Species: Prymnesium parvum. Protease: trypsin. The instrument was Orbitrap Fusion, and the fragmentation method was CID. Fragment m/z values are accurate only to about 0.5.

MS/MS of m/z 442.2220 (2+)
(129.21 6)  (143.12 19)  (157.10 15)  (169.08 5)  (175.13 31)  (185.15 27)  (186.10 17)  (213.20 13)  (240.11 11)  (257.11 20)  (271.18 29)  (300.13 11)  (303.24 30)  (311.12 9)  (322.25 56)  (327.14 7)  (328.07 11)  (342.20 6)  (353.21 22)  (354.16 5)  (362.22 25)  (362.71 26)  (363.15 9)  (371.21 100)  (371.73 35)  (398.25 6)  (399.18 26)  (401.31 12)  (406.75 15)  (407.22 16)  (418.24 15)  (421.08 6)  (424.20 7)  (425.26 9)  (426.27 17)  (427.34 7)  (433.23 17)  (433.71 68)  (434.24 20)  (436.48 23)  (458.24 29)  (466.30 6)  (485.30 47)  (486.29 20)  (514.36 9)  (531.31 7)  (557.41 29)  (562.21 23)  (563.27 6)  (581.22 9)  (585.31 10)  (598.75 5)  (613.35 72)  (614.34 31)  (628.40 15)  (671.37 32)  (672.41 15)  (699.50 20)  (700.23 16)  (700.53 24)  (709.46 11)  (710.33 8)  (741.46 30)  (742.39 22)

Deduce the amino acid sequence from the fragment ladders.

Given a precursor m/z of 442.2220 and a charge of 2+, the neutral mass equals 882.429 Da.

Start at 19.018 (water plus a proton) and follow the y series from the C-terminus:
y1 175.13: +156.11 = R
y2 322.25: +147.12 = F
y3 485.30: +163.05 = Y
y4 613.35: +128.05 = K/Q
y5 741.46: +128.11 = K/Q
Difference between MH+ and the last y ion: 141.98 = a gap consistent with A + A

For the b series, read from the N-terminus and start from a proton (1.007):
b2 143.12: +142.11 = a gap consistent with A + A
b3 271.18: +128.06 = K/Q
b4 399.18: +128.00 = K/Q
b5 562.21: +163.03 = Y
b6 709.46: +147.25 = F
MH+ minus water minus the last b ion: 155.97 = R

Partial sequence: [142.11 Da](K/Q)(K/Q)YFR.

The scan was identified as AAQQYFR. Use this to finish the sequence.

The gap of 142.11 is AA, calculated 142.074.
Its calculated mass is 882.435 Da, and the precursor gives 882.429.

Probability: 0.99
Labelled peaks:
b2	143.12
y1-H2O	157.10
y1	175.13
b3	271.18
y2	322.25
y5 2+	371.21
b4	399.18
y6 2+	406.75
parent-H2O 2+	433.71
y3	485.30
y3 isotope	486.29
b5	562.21
b5 isotope	563.27
y4	613.35
y4 isotope	614.34
b6	709.46
y5	741.46